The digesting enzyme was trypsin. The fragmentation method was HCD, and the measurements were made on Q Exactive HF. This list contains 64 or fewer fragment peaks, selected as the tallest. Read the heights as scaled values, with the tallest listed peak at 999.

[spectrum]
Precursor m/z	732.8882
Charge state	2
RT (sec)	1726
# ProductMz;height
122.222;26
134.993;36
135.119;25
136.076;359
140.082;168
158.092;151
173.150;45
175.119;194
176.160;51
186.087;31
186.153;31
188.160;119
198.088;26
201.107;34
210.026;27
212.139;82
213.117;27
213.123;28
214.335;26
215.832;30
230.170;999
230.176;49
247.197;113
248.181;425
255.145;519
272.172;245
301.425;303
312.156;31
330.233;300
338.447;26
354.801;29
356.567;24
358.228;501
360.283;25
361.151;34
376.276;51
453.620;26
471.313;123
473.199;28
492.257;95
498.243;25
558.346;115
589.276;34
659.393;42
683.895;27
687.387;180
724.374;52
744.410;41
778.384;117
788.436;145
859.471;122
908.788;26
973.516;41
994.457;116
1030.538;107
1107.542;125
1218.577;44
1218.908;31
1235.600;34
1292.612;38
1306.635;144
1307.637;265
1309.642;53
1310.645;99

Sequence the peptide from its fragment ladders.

The precursor ion at m/z 732.8882 carries charge 2+, so its neutral mass is 1463.762 Da.

From a start of water plus a proton (19.018), the y ions read from the C-terminal end:
y1 175.119: +156.101 = R
y2 272.172: +97.053 = P
y4 492.257: +220.085 = a gap that fits G + Y (order open)
y 778.384: +286.127 = residues left unassigned
y 994.457: +216.073 = a gap that fits D + T, or E + S (order open)
y 1107.542: +113.085 = L/I
How far from the last y ion to MH+? 357.23 = Q with the terminal +229.16

Stepping through the b ions from the N-terminus, beginning from a proton (1.007):
b1 358.228: +357.221 = Q with the terminal +229.16
b2 471.313: +113.085 = L/I
b3 558.346: +87.033 = S
b4 687.387: +129.041 = E
b5 788.436: +101.049 = T
b6 859.471: +71.035 = A
b7 973.516: +114.045 = N
b8 1030.538: +57.022 = G
Subtract the last b ion from the whole peptide (MH+, less water): 416.22 = residues left unassigned

Joining the ladders at b 1030.538 and y 272.172: 163.07 = Y

The match is [TMT6plex]-QLSETANGYPR (calculated mass 1463.757 Da). The mass differences alone cannot distinguish L from I.

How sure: high, 99%
Fragment matches:
whole tag 230.170
y2-NH3 255.145
b1 358.228
immonium Y 136.076
a1 330.233
y2 272.172
y1 175.119
b4 687.387
y1-NH3 158.092
b5 788.436
y10 1107.542
b2 471.313
b6 859.471
y7 778.384
y9 994.457
b3 558.346
b8 1030.538
y4 492.257
prec-NH3(2+) 724.374
a4 659.393
b7 973.516
y5-NH3 589.276
internal AN 186.087